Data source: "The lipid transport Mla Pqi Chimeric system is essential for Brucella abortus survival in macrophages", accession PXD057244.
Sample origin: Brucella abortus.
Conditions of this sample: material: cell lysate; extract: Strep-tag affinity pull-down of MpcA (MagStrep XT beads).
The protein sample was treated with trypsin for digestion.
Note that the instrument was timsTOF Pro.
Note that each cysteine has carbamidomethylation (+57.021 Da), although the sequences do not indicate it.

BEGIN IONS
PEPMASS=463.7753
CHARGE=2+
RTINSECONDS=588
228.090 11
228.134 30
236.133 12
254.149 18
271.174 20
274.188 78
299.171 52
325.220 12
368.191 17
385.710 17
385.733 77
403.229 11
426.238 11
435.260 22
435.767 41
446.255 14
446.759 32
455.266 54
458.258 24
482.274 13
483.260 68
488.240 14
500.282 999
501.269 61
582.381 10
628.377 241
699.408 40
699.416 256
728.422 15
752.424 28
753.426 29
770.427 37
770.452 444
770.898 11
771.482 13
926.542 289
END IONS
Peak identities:
y_4	500.282
y_7	770.452
p	926.542
y_6	699.416
y_5	628.377
y_2	274.188
y_7^2	385.733
y_4-NH3	483.260
p-NH3^2	455.266
b_4	299.171
b_3	228.134
y_7-NH3	753.426
b_8	752.424
y_8^2	435.260
a_4	271.174
b_6-NH3^2	254.149
y_4-H2O	482.274
y_3	403.229
int. AKPE	426.238
Peptide call: GVAAKPEVR, probability 99%
PTMs: none; Elemental formula: C40H71N13O12; Precursor mass error: +1.7 ppm; Matched intensity: 88%; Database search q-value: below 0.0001